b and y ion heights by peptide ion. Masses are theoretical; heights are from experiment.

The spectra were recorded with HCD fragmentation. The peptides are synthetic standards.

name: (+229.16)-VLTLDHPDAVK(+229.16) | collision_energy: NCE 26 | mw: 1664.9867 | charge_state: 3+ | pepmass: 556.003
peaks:
376.276(20) "y1"
379.734(100) "y5(2+)"
442.323(1) "b2"
448.264(21) "y6(2+)"
454.774(63) "b6(2+)"
475.344(14) "y2"
503.300(2) "b7(2+)"
505.777(2) "y7(2+)"
543.370(4) "b3"
546.381(27) "y3"
560.814(29) "b8(2+)"
596.332(13) "b9(2+)"
645.866(11) "b10(2+)"
656.454(2) "b4"
661.408(16) "y4"
669.385(2) "y10(2+)"
758.461(64) "y5"
771.481(56) "b5"
908.540(42) "b6"
//

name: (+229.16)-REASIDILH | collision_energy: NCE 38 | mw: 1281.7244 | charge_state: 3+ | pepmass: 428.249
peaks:
156.077(45) "y1"
193.639(1) "b1(2+)"
258.161(1) "b2(2+)"
269.161(3) "y2"
337.195(4) "b4(2+)"
393.737(3) "b5(2+)"
451.251(100) "b6(2+)"
507.793(3) "b7(2+)"
673.383(1) "b4"
901.494(17) "b6"
1014.578(1) "b7"
//

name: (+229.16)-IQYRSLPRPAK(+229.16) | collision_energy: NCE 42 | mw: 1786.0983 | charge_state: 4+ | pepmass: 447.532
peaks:
266.511(2) "y5(3+)"
272.686(22) "y3(2+)"
343.254(90) "b1"
350.737(4) "y4(2+)"
376.276(96) "y1"
385.250(1) "y8(3+)"
395.742(61) "b4(2+)"
399.263(66) "y5(2+)"
415.254(20) "b8(3+)"
439.258(60) "b5(2+)"
439.605(3) "y9(3+)"
447.313(96) "y2"
447.605(3) "b9(3+)"
455.805(16) "y6(2+)"
471.313(68) "b2"
495.800(50) "b6(2+)"
499.321(58) "y7(2+)"
544.366(100) "y3"
622.377(3) "b8(2+)"
634.376(14) "b3"
706.422(5) "b10(2+)"
722.933(1) "y10(2+)"
797.519(1) "y5"
990.593(1) "b6"
//

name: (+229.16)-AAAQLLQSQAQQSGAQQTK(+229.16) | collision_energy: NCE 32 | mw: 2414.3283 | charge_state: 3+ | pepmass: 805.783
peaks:
376.276(56) "y1"
477.323(56) "y2"
571.340(56) "b4"
605.382(44) "y3"
684.424(100) "b5"
733.441(33) "y4"
797.508(78) "b6"
804.478(22) "y5"
861.499(56) "y6"
925.567(56) "b7"
948.531(67) "y7"
1012.599(22) "b8"
1076.590(22) "y8"
1140.657(22) "b9"
1204.648(11) "y9"
1211.695(22) "b10"
1275.685(22) "y10"
1339.753(11) "b11"
//

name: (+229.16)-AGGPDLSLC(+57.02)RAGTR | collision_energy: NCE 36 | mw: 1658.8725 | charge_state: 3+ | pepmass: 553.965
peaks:
175.119(20) "y1"
276.167(1) "y2"
280.667(2) "y5(2+)"
301.207(7) "b1"
333.188(5) "y3"
358.229(4) "b2"
360.682(2) "y6(2+)"
404.225(11) "y4"
415.250(16) "b3"
417.224(2) "y7(2+)"
460.740(3) "y8(2+)"
517.282(100) "y9(2+)"
623.322(2) "y11(2+)"
627.330(77) "b5"
628.835(4) "b10(2+)"
651.833(2) "y12(2+)"
664.353(1) "b11(2+)"
680.344(10) "y13(2+)"
692.864(2) "b12(2+)"
720.357(1) "y6"
740.414(8) "b6"
743.388(10) "b13(2+)"
827.446(9) "b7"
940.530(2) "b8"
//

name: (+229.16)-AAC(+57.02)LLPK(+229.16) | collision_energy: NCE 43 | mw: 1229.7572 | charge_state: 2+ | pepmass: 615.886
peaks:
301.207(27) "b1"
372.244(21) "b2"
376.276(19) "y1"
473.328(100) "y2"
532.275(56) "b3"
586.413(11) "y3"
645.359(49) "b4"
699.497(3) "y4"
758.443(24) "b5"
859.527(2) "y5"
930.564(2) "y6"
//

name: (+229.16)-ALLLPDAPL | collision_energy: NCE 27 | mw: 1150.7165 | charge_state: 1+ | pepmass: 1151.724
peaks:
229.155(2) "y2"
301.207(3) "b1"
414.291(8) "b2"
512.271(6) "y5"
527.375(33) "b3"
625.356(4) "y6"
640.460(100) "b4"
852.539(26) "b6"
923.576(30) "b7"
1020.629(1) "b8"
//

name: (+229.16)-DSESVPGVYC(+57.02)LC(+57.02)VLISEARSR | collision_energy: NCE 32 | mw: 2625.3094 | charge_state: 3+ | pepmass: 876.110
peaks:
175.119(18) "y1"
245.148(18) "y4(2+)"
262.151(6) "y2"
345.197(16) "b1"
353.186(4) "y6(2+)"
409.728(3) "y7(2+)"
432.229(5) "b2"
466.270(5) "y8(2+)"
489.289(10) "y4"
515.804(4) "y9(2+)"
561.272(15) "b3"
595.819(5) "y10(2+)"
618.332(3) "y5"
648.304(37) "b4"
652.361(4) "y11(2+)"
705.364(12) "y6"
732.377(3) "y12(2+)"
747.372(100) "b5"
813.908(6) "y13(2+)"
818.448(13) "y7"
863.442(2) "y14(2+)"
901.446(29) "b7"
931.532(16) "y8"
940.479(36) "y16(2+)"
990.014(3) "y17(2+)"
1000.515(31) "b8"
1030.600(6) "y9"
1033.530(9) "y18(2+)"
1098.051(3) "y19(2+)"
1141.567(17) "y20(2+)"
1163.578(14) "b9"
1190.631(12) "y10"
1226.606(7) "b20(2+)"
1303.715(4) "y11"
1323.609(6) "b10"
1463.746(3) "y12"
1626.809(3) "y13"
//

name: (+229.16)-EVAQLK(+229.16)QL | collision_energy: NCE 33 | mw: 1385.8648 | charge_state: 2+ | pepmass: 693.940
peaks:
359.213(75) "b1"
458.281(63) "b2"
529.318(33) "b3"
564.363(100) "b6(2+)"
617.418(46) "y3"
628.392(88) "b7(2+)"
657.377(47) "b4"
730.502(26) "y4"
770.461(35) "b5"
858.561(34) "y5"
929.598(46) "y6"
1028.667(35) "y7"
//

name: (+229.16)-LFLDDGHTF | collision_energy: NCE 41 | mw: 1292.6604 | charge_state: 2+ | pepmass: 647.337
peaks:
166.086(13) "y1"
267.134(8) "y2"
343.254(68) "b1"
404.193(2) "y3"
490.323(69) "b2"
514.274(2) "b7(2+)"
564.798(5) "b8(2+)"
603.407(28) "b3"
718.434(55) "b4"
833.461(100) "b5"
890.482(95) "b6"
//